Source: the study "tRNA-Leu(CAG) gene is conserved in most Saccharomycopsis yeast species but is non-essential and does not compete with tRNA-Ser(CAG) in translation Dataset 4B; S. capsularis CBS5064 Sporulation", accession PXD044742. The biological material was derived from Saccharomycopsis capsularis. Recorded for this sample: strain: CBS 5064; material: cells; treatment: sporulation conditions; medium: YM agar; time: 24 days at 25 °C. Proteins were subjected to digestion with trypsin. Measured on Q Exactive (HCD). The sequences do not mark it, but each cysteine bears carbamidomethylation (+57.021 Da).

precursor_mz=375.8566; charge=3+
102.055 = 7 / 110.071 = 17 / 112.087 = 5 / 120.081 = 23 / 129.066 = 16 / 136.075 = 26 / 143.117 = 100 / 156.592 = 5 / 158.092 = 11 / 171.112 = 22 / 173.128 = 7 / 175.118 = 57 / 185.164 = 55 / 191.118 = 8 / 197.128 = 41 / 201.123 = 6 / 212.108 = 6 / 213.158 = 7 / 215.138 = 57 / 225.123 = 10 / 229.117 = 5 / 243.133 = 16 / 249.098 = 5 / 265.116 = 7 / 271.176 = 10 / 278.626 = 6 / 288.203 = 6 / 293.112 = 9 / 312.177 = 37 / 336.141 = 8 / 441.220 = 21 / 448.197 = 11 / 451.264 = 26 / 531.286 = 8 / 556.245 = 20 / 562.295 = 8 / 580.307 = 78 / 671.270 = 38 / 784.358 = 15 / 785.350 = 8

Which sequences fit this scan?
VIEIDDEHR (confidence 0.99)

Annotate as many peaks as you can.
102.055 Imm-E | 110.071 Imm-H | 112.087 Imm-R-NH3 | 156.592 y2^2 | 158.092 y1-NH3 | 175.118 y1 | 185.164 a2 | 212.108 y3-H2O^2 | 213.158 b2 | 278.626 y4^2 | 312.177 y2 | 336.141 y5^2 | 441.220 y3 | 448.197 y7-H2O^2 | 556.245 y4 | 671.270 y5 | 784.358 y6